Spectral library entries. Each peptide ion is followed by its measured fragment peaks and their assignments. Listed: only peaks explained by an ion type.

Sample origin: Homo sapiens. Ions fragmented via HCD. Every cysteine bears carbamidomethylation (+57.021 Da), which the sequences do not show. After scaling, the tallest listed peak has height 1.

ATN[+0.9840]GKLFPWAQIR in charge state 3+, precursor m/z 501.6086
120.080 ... 0.58 (immonium F)
145.096 ... 0.61 (a2)
155.081 ... 0.08 (b2-H2O)
159.091 ... 0.27 (immonium W)
173.091 ... 0.32 (b2)
175.118 ... 0.28 (y1)
186.123 ... 0.13 (int. GK)
242.149 ... 0.03 (int. QI)
256.144 ... 0.06 (int. PW-CO)
271.175 ... 0.08 (y2-NH3)
284.138 ... 0.10 (int. PW)
288.202 ... 0.06 (y2)
301.150 ... 0.10 (int. N[+0.9840]GK)
385.717 ... 0.13 (y6++)
414.232 ... 0.23 (int. N[+0.9840]GKL)
416.259 ... 0.18 (y3)
487.297 ... 0.54 (y4)
608.351 ... 0.05 (y10++)
608.849 ... 0.08 (y10++ isotope)
665.868 ... 0.04 (y11++)
673.374 ... 0.36 (y5)
733.387 ... 0.06 (b7)
753.399 ... 0.06 (y6-NH3)
770.426 ... 1.00 (y6)
917.494 ... 0.46 (y7)
1030.576 ... 0.18 (y8)
How sure: 99%

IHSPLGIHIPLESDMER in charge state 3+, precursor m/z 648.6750
110.072 ... 0.49 (immonium H)
158.093 ... 0.03 (y1-NH3)
175.120 ... 0.17 (y1)
183.150 ... 0.13 (int. PL-CO)
211.145 ... 0.04 (int. PL)
223.157 ... 0.09 (a2)
225.100 ... 0.05 (int. HS)
251.152 ... 0.37 (b2)
268.166 ... 0.04 (int. PLG)
308.173 ... 0.03 (int. GIH)
320.174 ... 0.05 (b3-H2O)
338.183 ... 0.11 (b3)
355.201 ... 0.03 (int. SPLG)
419.242 ... 0.04 (b8-H2O++)
428.248 ... 0.05 (b8++)
435.203 ... 0.20 (y3)
488.719 ... 0.03 (y8++)
518.310 ... 0.12 (int. PLGIH)
577.347 ... 0.03 (a6)
587.334 ... 0.20 (b6-H2O)
605.341 ... 0.11 (b6)
631.395 ... 0.05 (int. PLGIHI)
637.267 ... 0.12 (y5)
700.417 ... 0.21 (b7-H2O)
718.427 ... 0.18 (b7)
766.309 ... 0.18 (y6)
855.494 ... 0.03 (b8)
879.386 ... 0.04 (y7)
976.445 ... 1.00 (y8)
1089.530 ... 0.14 (y9)
1226.584 ... 0.09 (y10)
How sure: 99%